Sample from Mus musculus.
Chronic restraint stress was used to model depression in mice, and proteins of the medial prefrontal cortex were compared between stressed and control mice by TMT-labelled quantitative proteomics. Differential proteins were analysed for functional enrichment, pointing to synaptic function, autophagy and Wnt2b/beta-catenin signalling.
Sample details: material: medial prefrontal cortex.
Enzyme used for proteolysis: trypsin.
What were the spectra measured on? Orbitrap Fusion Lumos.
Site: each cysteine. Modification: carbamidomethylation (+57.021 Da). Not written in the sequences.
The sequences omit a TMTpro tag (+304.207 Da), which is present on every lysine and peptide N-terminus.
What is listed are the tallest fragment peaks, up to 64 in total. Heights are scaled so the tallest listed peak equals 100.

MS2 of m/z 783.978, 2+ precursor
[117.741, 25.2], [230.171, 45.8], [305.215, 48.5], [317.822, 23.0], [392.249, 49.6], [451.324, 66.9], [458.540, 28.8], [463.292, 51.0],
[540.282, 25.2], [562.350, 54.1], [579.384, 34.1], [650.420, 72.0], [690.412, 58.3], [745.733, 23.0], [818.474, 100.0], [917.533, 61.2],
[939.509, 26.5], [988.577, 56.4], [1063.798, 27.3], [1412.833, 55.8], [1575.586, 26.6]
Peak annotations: 451.324 is y1 +K, 579.384 is y2 +Q, 650.420 is y3 +A, 392.249 is b1 +S, 463.292 is b2 +A, 562.350 is b3 +V, 690.412 is b4 +Q, 818.474 is b5 +Q, 917.533 is b6 +V, 988.577 is b7 +A, 305.215 is intact tag
ID: SAVQQVAQK (confidence 0.99)
Mods: only the fixed ones | Elemental formula: C56[13C]14H121N15[15N]4O20 | Calculated monoisotopic mass: 1565.9386 Da | Share of listed intensity explained: 68% | Cleavages seen: 8 of 8 | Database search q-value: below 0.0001 | Protein: Zinc finger and BTB domain-containing protein 11 (Zbtb11, G5E8B9) | Position in protein: 534-542